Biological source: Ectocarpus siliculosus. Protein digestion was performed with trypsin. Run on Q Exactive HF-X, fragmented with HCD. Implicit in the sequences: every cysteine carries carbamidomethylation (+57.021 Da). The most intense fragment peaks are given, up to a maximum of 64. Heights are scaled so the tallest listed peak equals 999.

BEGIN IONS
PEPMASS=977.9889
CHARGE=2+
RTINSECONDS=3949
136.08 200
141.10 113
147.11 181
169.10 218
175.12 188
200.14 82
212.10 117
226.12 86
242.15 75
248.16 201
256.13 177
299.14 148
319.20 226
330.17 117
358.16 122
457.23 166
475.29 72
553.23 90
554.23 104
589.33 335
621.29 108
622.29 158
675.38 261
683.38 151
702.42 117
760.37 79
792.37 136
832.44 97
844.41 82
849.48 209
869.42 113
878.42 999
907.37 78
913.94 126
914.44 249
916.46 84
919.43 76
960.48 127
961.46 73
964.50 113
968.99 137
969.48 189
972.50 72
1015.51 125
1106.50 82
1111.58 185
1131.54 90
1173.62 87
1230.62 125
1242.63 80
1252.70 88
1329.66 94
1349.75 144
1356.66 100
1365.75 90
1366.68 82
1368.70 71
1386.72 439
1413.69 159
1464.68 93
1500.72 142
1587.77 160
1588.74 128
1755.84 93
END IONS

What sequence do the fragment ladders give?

Neutral precursor mass: 1953.963 Da, from m/z 977.9889 at charge 2+.

y series, read from the C-terminus, beginning at water plus a proton (19.018):
y1 147.11: +128.09 = K
y2 248.16: +101.05 = T
y3 319.20: +71.04 = A
y? 475.29: +156.09 = a mass that would fit R, or G + V
y? 589.33: +114.04 = possibly N, or G + G
y? 702.42: +113.09 = L/I
y? 849.48: +147.06 = F
y? 964.50: +115.02 = D
y? 1111.58: +147.08 = F
y? 1242.63: +131.05 = M
y? 1356.66: +114.03 = possibly N, or G + G
y? 1413.69: +57.03 = G
y? 1500.72: +87.03 = S
y? 1587.77: +87.05 = S
y? 1755.84: +168.07 = a mass that would fit A + P
From the end of the y ladder to the whole peptide (MH+): 199.13 = a mass that would fit A + K

b ions in order from the N-terminus, measured from a proton (1.007):
b2 200.14: +199.13 = a mass that would fit A + K
b? 844.41: +644.27 = a stretch that the mass alone does not identify
b? 1106.50: +262.09 = a mass that would fit D + F, or M + M

Sequence with mass gaps: {199.13}{168.07}SSG{114.03}MFDFL{114.04}{156.09}ATK. Each L may be isoleucine.

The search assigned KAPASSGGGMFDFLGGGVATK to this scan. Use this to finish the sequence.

Gap 199.13 -> KA (199.132)
Gap 168.07 -> PA (168.090)
Gap 114.03 -> GG (114.043)
Gap 114.04 -> GG (114.043)
Gap 156.09 -> GV (156.090)
The peptide's calculated mass is 1953.962 Da.

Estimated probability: 99%
Matched peaks: 141.10 = int AP-CO, 147.11 = y1, 169.10 = int AP, 200.14 = b2, 248.16 = y2, 256.13 = int PAS, 319.20 = y3, 475.29 = y5, 589.33 = y7, 702.42 = y8, 844.41 = b10, 849.48 = y9, 869.42 = y19-H2O++, 878.42 = y19++, 913.94 = y20++, 914.44 = y20++ iso1, 964.50 = y10, 968.99 = p-H2O++, 969.48 = p-NH3++, 1106.50 = b12, 1111.58 = y11, 1242.63 = y12, 1356.66 = y14, 1413.69 = y15, 1500.72 = y16, 1587.77 = y17, 1755.84 = y19